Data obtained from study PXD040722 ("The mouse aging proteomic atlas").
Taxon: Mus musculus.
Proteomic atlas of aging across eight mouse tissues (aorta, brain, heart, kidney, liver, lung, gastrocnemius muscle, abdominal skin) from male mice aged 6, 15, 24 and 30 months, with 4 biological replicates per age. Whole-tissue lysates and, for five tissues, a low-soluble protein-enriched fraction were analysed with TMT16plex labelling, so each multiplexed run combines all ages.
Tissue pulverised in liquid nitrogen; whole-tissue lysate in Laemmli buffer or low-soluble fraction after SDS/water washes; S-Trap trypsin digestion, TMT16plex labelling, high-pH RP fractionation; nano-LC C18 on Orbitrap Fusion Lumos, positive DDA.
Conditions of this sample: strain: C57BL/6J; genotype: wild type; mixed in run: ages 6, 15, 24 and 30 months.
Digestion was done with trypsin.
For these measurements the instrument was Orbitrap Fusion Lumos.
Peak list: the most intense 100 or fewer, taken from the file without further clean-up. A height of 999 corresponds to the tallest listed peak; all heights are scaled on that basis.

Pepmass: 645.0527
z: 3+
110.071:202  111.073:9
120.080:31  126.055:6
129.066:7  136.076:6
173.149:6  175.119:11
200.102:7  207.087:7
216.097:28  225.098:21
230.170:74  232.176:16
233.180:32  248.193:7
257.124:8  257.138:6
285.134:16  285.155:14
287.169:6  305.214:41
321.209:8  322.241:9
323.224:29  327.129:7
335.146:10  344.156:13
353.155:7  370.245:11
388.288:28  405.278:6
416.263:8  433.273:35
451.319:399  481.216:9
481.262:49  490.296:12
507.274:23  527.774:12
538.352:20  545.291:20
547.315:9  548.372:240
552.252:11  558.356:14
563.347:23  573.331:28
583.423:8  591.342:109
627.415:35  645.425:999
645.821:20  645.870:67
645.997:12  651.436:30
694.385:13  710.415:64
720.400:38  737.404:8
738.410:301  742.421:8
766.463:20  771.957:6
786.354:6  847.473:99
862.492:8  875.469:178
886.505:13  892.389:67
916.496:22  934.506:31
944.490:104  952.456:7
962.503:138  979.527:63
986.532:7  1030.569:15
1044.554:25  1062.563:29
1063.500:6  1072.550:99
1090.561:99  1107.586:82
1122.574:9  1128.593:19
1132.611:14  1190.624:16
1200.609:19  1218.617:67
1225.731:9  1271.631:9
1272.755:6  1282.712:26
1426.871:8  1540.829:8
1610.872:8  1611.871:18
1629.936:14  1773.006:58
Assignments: tag ion at 305.214, y5 2+ at 433.273, y1 at 451.319, b2 at 507.274, y2 at 538.352, y3 at 651.436, y4 at 766.463, b6 at 1282.712, y7 at 1426.871
Suggested sequence: [TMTpro]-SDEK[TMTpro]VDLSK[TMTpro], probability 0.99
Molecular formula: C66[13C]21H148N14[15N]6O27
Calculated monoisotopic mass: 1932.1349 Da
Bonds covered: 6 of 8
Protein's organism: Mus musculus
Observed mass: 1932.136 Da